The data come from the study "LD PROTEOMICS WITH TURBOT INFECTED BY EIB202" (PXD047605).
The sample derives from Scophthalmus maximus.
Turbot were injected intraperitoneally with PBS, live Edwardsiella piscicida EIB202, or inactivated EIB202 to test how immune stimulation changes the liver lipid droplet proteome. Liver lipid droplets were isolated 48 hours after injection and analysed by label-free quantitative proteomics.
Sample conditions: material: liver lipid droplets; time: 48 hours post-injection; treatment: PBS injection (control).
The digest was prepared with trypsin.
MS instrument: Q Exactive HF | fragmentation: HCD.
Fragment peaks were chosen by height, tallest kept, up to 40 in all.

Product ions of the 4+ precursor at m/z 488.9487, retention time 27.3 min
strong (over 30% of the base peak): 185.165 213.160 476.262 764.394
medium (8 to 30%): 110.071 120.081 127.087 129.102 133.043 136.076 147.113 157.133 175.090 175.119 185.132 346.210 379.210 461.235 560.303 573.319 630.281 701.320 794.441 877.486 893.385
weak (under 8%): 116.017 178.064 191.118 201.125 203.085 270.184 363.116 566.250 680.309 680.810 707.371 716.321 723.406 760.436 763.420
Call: AMC(cam)C(cam)ADLTHC(cam)C(cam)PPGFR
P(correct): 0.99
Mass error: +1.9 ppm
Share of listed intensity explained: 31%
Peaks accounted for:
110.071 → imm. H
120.081 → imm. F
133.043 → imm. C(cam)
175.090 → a2
175.119 → y1
203.085 → b2
363.116 → b3
379.210 → y3
476.262 → y4
566.250 → y9++
573.319 → y5
680.309 → y11++
680.810 → y11++ isotope
716.321 → y6-NH3
893.385 → y7